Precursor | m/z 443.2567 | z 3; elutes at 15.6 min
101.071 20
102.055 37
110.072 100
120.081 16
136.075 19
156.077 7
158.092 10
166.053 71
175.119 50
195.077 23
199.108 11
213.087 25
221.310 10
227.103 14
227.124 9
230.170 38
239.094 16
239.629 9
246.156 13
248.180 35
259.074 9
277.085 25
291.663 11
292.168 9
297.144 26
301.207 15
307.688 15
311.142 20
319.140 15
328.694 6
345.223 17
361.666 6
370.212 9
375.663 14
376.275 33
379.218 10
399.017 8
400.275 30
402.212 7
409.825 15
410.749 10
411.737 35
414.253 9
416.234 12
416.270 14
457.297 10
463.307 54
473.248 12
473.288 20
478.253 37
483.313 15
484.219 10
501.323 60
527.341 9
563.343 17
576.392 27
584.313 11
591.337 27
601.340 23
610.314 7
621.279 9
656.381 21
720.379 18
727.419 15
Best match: [TMT6plex]-AVTPEQQVAR
Confidence: 0.99
Modifications: a TMT 6/10/11-plex tag on the N-terminus
Precursor error: +1.8 ppm
Backbone bonds with an ion: 7 of 9
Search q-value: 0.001
Protein: Pyruvate kinase (pyk, A0A6P1ZEY1)
Neutral mass: 1326.748 Da
Residues the ladder does not order: P4-E5
Matched peaks:
ion	m/z
y1	175.12
y2	246.16
y3	345.22
y5	601.34
b1	301.21
b2	400.28
b3	501.32
b5	727.42
y1-NH3	158.09
y5-NH3	584.31
b3-H2O	483.31
imm Q	101.07
imm E	102.06
intact tag	230.17

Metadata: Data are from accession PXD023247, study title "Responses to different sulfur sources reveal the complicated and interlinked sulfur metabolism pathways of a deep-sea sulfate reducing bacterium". Source species: Oceanidesulfovibrio marinus. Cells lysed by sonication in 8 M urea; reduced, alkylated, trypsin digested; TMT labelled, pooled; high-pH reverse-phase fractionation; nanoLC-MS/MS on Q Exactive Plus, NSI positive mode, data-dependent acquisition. Conditions of this sample: run type: fraction series; strain: CS1; material: cells. Protease used: trypsin. Tandem mass spectra were obtained on Q Exactive Plus by means of HCD fragmentation.